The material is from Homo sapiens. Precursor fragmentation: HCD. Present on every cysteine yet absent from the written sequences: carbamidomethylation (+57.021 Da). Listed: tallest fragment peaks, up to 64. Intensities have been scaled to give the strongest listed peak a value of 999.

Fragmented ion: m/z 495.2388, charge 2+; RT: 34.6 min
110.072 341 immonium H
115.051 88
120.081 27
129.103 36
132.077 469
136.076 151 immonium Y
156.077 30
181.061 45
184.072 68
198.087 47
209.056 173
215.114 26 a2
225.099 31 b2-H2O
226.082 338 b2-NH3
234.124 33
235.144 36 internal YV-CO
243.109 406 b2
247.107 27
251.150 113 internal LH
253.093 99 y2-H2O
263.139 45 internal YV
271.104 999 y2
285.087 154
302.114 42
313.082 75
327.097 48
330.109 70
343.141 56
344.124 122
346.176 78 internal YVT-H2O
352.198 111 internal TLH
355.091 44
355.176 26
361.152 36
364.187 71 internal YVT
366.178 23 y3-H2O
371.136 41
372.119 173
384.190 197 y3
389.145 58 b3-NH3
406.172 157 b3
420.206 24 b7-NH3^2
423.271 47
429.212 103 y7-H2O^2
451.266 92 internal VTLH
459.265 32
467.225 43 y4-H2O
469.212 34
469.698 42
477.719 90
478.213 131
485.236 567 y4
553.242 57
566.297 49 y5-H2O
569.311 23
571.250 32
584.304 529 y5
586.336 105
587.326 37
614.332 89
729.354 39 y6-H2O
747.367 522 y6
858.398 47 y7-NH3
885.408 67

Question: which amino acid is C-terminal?
Aspartate (D).

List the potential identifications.
NQYVTLHD, very strong

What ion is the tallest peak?
The ion y2 gives the peak at m/z 271.104; it corresponds to the last 2 residues (HD), charge 1+.

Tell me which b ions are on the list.
b2 and b3.